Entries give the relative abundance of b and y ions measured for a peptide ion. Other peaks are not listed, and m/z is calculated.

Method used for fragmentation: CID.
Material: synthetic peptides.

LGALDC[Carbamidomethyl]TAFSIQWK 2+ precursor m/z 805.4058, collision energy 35
242.1499 | 110 [b3]
333.1921 | 470 [y2]
355.2340 | 130 [b4]
440.2398 | 10 [y7++]
461.2507 | 799 [y3]
470.2609 | 240 [b5]
490.7636 | 20 [y8++]
570.7789 | 60 [y9++]
574.3348 | 450 [y4]
628.2924 | 190 [y10++]
630.2916 | 190 [b6]
661.3668 | 839 [y5]
684.8345 | 150 [y11++]
720.3530 | 280 [y12++]
731.3392 | 180 [b7]
748.8638 | 110 [y13++]
808.4352 | 40 [y6]
879.4723 | 679 [y7]
949.4448 | 300 [b9]
980.5200 | 689 [y8]
1036.4768 | 220 [b10]
1140.5507 | 390 [y9]
1149.5609 | 440 [b11]
1255.5776 | 999 [y10]
1277.6195 | 340 [b12]
1368.6616 | 110 [y11]
1463.6987 | 210 [b13]
1496.7202 | 10 [y13]

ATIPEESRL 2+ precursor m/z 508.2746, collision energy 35
173.0921 | 20 [b2]
286.1761 | 40 [b3]
365.6901 | 669 [y6++]
375.2350 | 20 [y3]
422.2322 | 280 [y7++]
442.7273 | 90 [b8++]
633.3203 | 20 [y5]
730.3730 | 999 [y6]
843.4570 | 40 [y7]

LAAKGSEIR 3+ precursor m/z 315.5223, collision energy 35
185.1284 | 120 [b2]
288.2030 | 50 [y2]
345.2007 | 30 [y6++]
380.7192 | 999 [y7++]
416.2378 | 829 [y8++]
417.2456 | 310 [y3]
561.2991 | 50 [y5]

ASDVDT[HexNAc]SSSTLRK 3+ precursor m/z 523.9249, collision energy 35
159.0764 | 50 [b2]
274.1034 | 60 [b3]
346.2085 | 10 [y6++]
373.1718 | 80 [b4]
488.1987 | 80 [b5]
541.7880 | 150 [y8++]
599.3015 | 599 [y9++]
604.3777 | 110 [y5]
648.8357 | 420 [y10++]
706.3492 | 999 [y11++]
749.8652 | 200 [y12++]
879.3578 | 20 [b7]

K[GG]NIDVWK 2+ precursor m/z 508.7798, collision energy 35
147.1128 | 90 [y1]
274.1474 | 10 [y4++]
330.6894 | 20 [y5++]
333.1921 | 999 [y2]
342.6874 | 10 [b5++]
357.1881 | 200 [b2]
432.2605 | 909 [y3]
435.7271 | 30 [b6++]
470.2722 | 430 [b3]
547.2875 | 609 [y4]
585.2991 | 629 [b4]
660.3715 | 839 [y5]
684.3675 | 759 [b5]
774.4145 | 340 [y6]
870.4468 | 659 [b6]

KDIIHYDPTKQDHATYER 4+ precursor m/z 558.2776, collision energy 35
175.1190 | 30 [y1]
244.1292 | 20 [b2]
295.8203 | 40 [b7+++]
304.1616 | 60 [y2]
340.4896 | 30 [y8+++]
357.2133 | 10 [b3]
383.1879 | 60 [y9+++]
385.7134 | 20 [b6++]
388.6879 | 110 [y6++]
404.5522 | 10 [b10+++]
416.8704 | 100 [y10+++]
443.2269 | 490 [b7++]
446.2014 | 20 [y7++]
447.2383 | 20 [b11+++]
449.2213 | 460 [y11+++]
467.2249 | 50 [y3]
470.2973 | 40 [b4]
485.5807 | 40 [b12+++]
487.5637 | 30 [y12+++]
491.7533 | 20 [b8++]
510.2307 | 30 [y8++]
531.2670 | 90 [b13+++]
542.2771 | 180 [b9++]
568.2725 | 100 [y4]
574.2782 | 40 [y9++]
587.6044 | 70 [y14+++]
606.3246 | 30 [b10++]
607.3562 | 100 [b5]
624.8020 | 90 [y10++]
625.2991 | 90 [y15+++]
639.3097 | 110 [y5]
662.9938 | 180 [y16+++]
670.3539 | 40 [b11++]
673.3284 | 889 [y11++]
685.9972 | 60 [b17+++]
701.3361 | 999 [y17+++]
727.8674 | 60 [b12++]
730.8419 | 190 [y12++]
770.4196 | 20 [b6]
776.3686 | 70 [y6]
812.3735 | 170 [y13++]
880.9030 | 20 [y14++]
885.4465 | 80 [b7]
891.3955 | 20 [y7]
1019.4541 | 20 [y8]

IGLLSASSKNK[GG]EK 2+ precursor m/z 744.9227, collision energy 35
276.1554 | 30 [y2]
284.1969 | 260 [b3]
397.2809 | 140 [b4]
424.2352 | 210 [y6++]
467.7513 | 140 [y7++]
484.3130 | 120 [b5]
486.2797 | 90 [b10++]
503.2698 | 100 [y8++]
518.2933 | 190 [y3]
546.7858 | 310 [y9++]
555.3501 | 150 [b6]
603.3279 | 689 [y10++]
607.3486 | 50 [b11++]
632.3362 | 440 [y4]
642.3821 | 100 [b7]
659.8699 | 400 [y11++]
671.8699 | 240 [b12++]
688.3806 | 519 [y12++]
729.4141 | 120 [b8]
760.4312 | 200 [y5]
847.4632 | 440 [y6]
857.5091 | 80 [b9]
934.4952 | 789 [y7]
971.5520 | 60 [b10]
1005.5323 | 539 [y8]
1092.5643 | 999 [y9]
1205.6484 | 100 [y10]
1213.6899 | 130 [b11]
1342.7325 | 130 [b12]

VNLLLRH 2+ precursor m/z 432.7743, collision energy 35
156.0768 | 500 [y1]
214.1186 | 789 [b2]
269.6766 | 20 [y4++]
312.1779 | 290 [y2]
326.2187 | 190 [y5++]
327.2027 | 619 [b3]
355.2396 | 60 [b6++]
383.2401 | 519 [y6++]
425.2619 | 869 [y3]
440.2867 | 40 [b4]
538.3460 | 999 [y4]
553.3708 | 50 [b5]
651.4301 | 869 [y5]
709.4719 | 709 [b6]
765.4730 | 90 [y6]

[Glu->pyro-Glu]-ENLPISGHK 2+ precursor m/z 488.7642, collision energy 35
147.1128 | 20 [y1]
226.0822 | 20 [b2]
284.1717 | 10 [y2]
319.6847 | 350 [y6++]
339.1663 | 100 [b3]
341.1932 | 70 [y3]
376.2267 | 70 [y7++]
428.2252 | 360 [y4]
436.2191 | 70 [b4]
541.3093 | 100 [y5]
549.3031 | 40 [b5]
636.3351 | 20 [b6]
638.3621 | 999 [y6]
830.4155 | 70 [b8]

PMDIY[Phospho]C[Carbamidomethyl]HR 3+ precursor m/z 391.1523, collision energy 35
156.5926 | 20 [y2++]
175.1190 | 100 [y1]
229.1005 | 130 [b2]
236.6079 | 50 [y3++]
312.1779 | 130 [y2]
344.1275 | 120 [b3]
358.1227 | 350 [y4++]
414.6648 | 480 [y5++]
457.2115 | 90 [b4]
472.2085 | 999 [y3]
499.1690 | 30 [b7++]
537.6985 | 779 [y7++]
700.2412 | 30 [b5]
715.2382 | 240 [y4]
828.3223 | 40 [y5]
943.3492 | 30 [y6]

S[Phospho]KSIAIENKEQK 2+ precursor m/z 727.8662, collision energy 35
275.1714 | 160 [y2]
296.1006 | 90 [b2]
383.1326 | 30 [b3]
404.2140 | 120 [y3]
405.1939 | 60 [b7++]
444.7429 | 50 [y7++]
496.2167 | 170 [b4]
526.2628 | 30 [b9++]
532.3090 | 240 [y4]
536.8035 | 110 [y9++]
567.2538 | 40 [b5]
580.3195 | 360 [y10++]
590.7841 | 40 [b10++]
644.3670 | 999 [y11++]
646.3519 | 589 [y5]
654.8134 | 470 [b11++]
775.3945 | 749 [y6]
809.3804 | 100 [b7]
888.4785 | 350 [y7]
923.4234 | 50 [b8]
959.5156 | 839 [y8]
1051.5183 | 150 [b9]
1072.5997 | 719 [y9]
1159.6317 | 799 [y10]
1180.5609 | 130 [b10]
1287.7267 | 10 [y11]
1308.6195 | 60 [b11]

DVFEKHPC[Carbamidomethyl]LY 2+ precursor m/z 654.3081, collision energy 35
215.1026 | 84 [b2]
295.1652 | 63 [y2]
362.1711 | 84 [b3]
409.2049 | 21 [y6++]
455.1959 | 53 [y3]
473.7262 | 32 [y7++]
491.2137 | 116 [b4]
507.2291 | 242 [b8++]
547.2604 | 999 [y8++]
552.2487 | 789 [y4]
563.7711 | 568 [b9++]
596.7946 | 284 [y9++]
619.3086 | 42 [b5]
689.3076 | 105 [y5]
756.3675 | 84 [b6]
817.4025 | 326 [y6]
853.4203 | 32 [b7]
946.4451 | 221 [y7]
1013.4509 | 53 [b8]
1093.5135 | 231 [y8]
1126.5350 | 21 [b9]